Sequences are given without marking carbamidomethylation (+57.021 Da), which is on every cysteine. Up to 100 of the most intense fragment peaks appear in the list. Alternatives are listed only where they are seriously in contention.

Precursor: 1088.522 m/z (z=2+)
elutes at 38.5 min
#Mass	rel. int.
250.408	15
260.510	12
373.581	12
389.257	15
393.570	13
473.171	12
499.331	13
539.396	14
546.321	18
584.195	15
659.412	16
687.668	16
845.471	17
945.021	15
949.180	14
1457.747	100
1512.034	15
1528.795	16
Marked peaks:
y5	546.321
y6	659.412
y8	845.471
y14	1457.747
y15	1528.795
Proposed peptide: SASSSNNAPDEATVADISAQLK
Estimated confidence: 60%
Precursor neutral mass: 2175.029 Da

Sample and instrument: The origin of the sample is Thermochaetoides thermophila. Conditions of this sample: material: purified mitochondrial complex I. Digestion protease: trypsin. Peptides were fragmented with HCD and the spectra were recorded on Orbitrap Fusion Lumos.